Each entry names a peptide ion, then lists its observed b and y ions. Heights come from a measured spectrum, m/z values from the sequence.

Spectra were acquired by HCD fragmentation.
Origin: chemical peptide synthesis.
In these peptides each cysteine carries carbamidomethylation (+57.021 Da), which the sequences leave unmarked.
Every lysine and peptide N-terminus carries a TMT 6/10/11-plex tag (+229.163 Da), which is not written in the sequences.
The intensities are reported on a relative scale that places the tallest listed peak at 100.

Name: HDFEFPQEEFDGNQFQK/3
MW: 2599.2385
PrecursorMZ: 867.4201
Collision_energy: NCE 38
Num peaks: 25
241.632 2 b2(2+)
315.166 5 b3(2+)
367.229 19 b1
376.276 70 y1
379.687 20 b4(2+)
453.221 19 b5(2+)
482.256 50 b2
501.748 5 b6(2+)
504.334 60 y2
565.777 5 b7(2+)
629.324 24 b3
630.298 9 b8(2+)
651.403 49 y3
694.820 2 b9(2+)
758.367 100 b4
779.461 12 y4
893.504 6 y5
905.435 88 b5
950.526 17 y6
1002.488 3 b6
1065.553 11 y7
1130.547 7 b7
1212.621 5 y8
1259.589 3 b8
1341.664 1 y9

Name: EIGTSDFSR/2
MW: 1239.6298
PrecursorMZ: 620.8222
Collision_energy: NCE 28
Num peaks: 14
175.119 19 y1
262.151 3 y2
359.213 27 b1
409.219 100 y3
472.297 13 b2
529.318 3 b3
611.278 2 y5
630.366 7 b4
717.398 5 b5
769.348 14 y7
832.425 87 b6
882.432 16 y8
979.493 10 b7
1066.525 9 b8

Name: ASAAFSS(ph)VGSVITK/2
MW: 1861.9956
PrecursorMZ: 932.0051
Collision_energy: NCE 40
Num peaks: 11
301.207 30 b1
376.276 100 y1
388.239 31 b2
459.276 39 b3
477.323 35 y2
530.314 49 b4
590.407 20 y3
689.476 4 y4
764.414 6 b6
776.508 10 y5
833.529 6 y6

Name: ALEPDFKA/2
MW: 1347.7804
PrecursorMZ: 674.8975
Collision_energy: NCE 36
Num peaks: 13
301.207 56 b1
414.291 48 b2
447.313 14 y2
543.334 91 b3
594.381 72 y3
630.374 8 b7(2+)
640.387 9 b4
709.408 5 y4
755.414 56 b5
806.461 100 y5
902.482 8 b6
935.504 21 y6
1048.588 19 y7

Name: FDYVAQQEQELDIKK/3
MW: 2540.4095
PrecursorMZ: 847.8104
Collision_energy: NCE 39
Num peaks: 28
367.270 5 y2(2+)
376.276 62 y1
377.239 23 b1
423.812 67 y3(2+)
481.326 7 y4(2+)
492.266 100 b2
537.868 12 y5(2+)
602.389 5 y6(2+)
655.329 69 b3
666.419 8 y7(2+)
733.534 20 y2
754.397 61 b4
794.969 3 y9(2+)
825.434 45 b5
846.618 19 y3
894.517 8 y11(2+)
944.051 3 y12(2+)
953.493 22 b6
961.645 15 y4
1025.583 3 y13(2+)
1074.729 9 y5
1081.552 7 b7
1083.578 5 b14(2+)
1203.771 4 y6
1210.594 8 b8
1331.830 4 y7
1338.653 2 b9
1460.872 2 y8

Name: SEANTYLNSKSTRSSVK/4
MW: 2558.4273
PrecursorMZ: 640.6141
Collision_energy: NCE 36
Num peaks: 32
317.202 12 b1
376.276 76 y1
403.258 6 y5(2+)
446.245 30 b2
453.782 7 y6(2+)
475.344 14 y2
479.965 19 y9(3+)
497.298 11 y7(2+)
517.282 27 b3
517.979 19 y10(3+)
555.674 21 y11(3+)
562.376 27 y3
610.028 15 y12(3+)
631.325 61 b4
637.683 38 b13(3+)
643.711 19 y13(3+)
649.408 50 y4
666.693 14 b14(3+)
675.927 8 y8(2+)
681.725 14 y14(3+)
695.704 16 b15(3+)
705.404 52 y15(3+)
719.443 33 y9(2+)
728.727 10 b16(3+)
732.373 88 b5
748.418 23 y16(3+)
776.465 100 y10(2+)
783.930 8 b10(2+)
833.007 51 y11(2+)
895.436 37 b6
914.538 16 y12(2+)
1008.520 10 b7

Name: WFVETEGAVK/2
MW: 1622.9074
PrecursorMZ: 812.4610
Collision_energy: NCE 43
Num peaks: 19
376.276 85 y1
416.250 100 b1
417.250 1 y6(2+)
475.344 30 y2
546.381 12 y3
563.318 72 b2
603.403 35 y4
662.386 31 b3
732.445 11 y5
791.429 29 b4
833.493 16 y6
892.477 10 b5
962.536 11 y7
1021.519 9 b6
1061.604 7 y8
1078.541 14 b7
1149.578 10 b8
1208.672 8 y9
1248.646 3 b9

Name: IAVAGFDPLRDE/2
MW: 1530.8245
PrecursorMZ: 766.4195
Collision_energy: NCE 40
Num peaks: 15
343.254 22 b1
414.291 33 b2
419.188 4 y3
513.360 20 b3
532.273 1 y4
584.397 11 b4
629.325 100 y5
635.379 1 b10(2+)
641.418 10 b5
788.487 3 b6
903.514 24 b7
948.442 1 y8
1019.479 2 y9
1118.548 1 y10
1189.585 3 y11

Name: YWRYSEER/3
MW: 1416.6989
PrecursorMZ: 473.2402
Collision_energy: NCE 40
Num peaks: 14
175.119 100 y1
304.162 83 y2
368.211 19 b3(2+)
393.234 59 b1
420.204 3 y6(2+)
433.204 12 y3
449.742 3 b4(2+)
493.258 11 b5(2+)
513.244 12 y7(2+)
520.236 50 y4
557.780 14 b6(2+)
579.313 23 b2
622.301 10 b7(2+)
683.299 51 y5

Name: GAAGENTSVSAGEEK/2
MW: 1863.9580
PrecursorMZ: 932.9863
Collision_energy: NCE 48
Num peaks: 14
287.192 78 b1
358.229 100 b2
376.276 59 y1
429.266 74 b3
486.287 48 b4
505.318 38 y2
615.330 64 b5
634.361 16 y3
691.382 15 y4
729.373 54 b6
762.419 17 y5
830.421 17 b7
849.452 16 y6
917.453 28 b8

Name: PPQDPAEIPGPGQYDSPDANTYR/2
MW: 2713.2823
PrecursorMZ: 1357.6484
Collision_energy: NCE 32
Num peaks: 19
175.119 4 y1
327.223 1 b1
338.182 1 y2
439.230 1 y3
552.334 4 b3
553.273 1 y4
624.310 27 y5
667.361 100 b4
819.363 2 y15(2+)
835.451 3 b6
836.390 3 y7
923.422 33 y8
964.494 18 b7
1038.449 1 y9
1077.578 23 b8
1231.652 2 b10
1637.719 9 y15
1750.803 1 y16
1791.875 2 b15

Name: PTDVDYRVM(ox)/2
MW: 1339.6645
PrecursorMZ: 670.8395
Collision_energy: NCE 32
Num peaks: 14
166.053 4 y1
265.122 3 y2
428.271 2 b2
538.782 21 b7(2+)
543.298 24 b3
584.286 53 y4
588.317 7 b8(2+)
642.366 6 b4
699.313 1 y5
757.393 100 b5
798.381 7 y6
913.408 1 y7
920.456 4 b6
1014.456 1 y8

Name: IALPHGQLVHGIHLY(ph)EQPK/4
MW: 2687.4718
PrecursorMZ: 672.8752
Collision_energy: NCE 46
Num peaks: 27
237.168 2 y2(2+)
343.254 20 b1
376.276 24 y1
381.247 16 b5(2+)
409.758 15 b6(2+)
414.291 66 b2
432.598 2 b10(3+)
451.605 2 b11(3+)
473.328 59 y2
473.787 38 b7(2+)
527.375 100 b3
530.329 23 b8(2+)
579.863 8 b9(2+)
601.387 4 y3
612.305 3 y7(2+)
624.428 5 b4
648.393 4 b10(2+)
676.904 10 b11(2+)
730.430 3 y4
733.446 1 b12(2+)
761.487 3 b5
818.509 2 b6
946.567 2 b7
973.459 3 y5
1059.651 2 b8
1086.543 2 y6
1158.720 1 b9

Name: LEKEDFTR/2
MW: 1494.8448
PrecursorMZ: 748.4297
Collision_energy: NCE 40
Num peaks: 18
175.119 64 y1
276.167 8 y2
343.254 19 b1
423.235 100 y3
472.297 19 b2
479.802 5 b4(2+)
512.785 8 y6(2+)
537.316 41 b5(2+)
538.262 19 y4
610.850 3 b6(2+)
661.374 6 b7(2+)
667.305 4 y5
829.555 7 b3
958.597 10 b4
1024.562 11 y6
1073.624 36 b5
1153.605 6 y7
1220.693 4 b6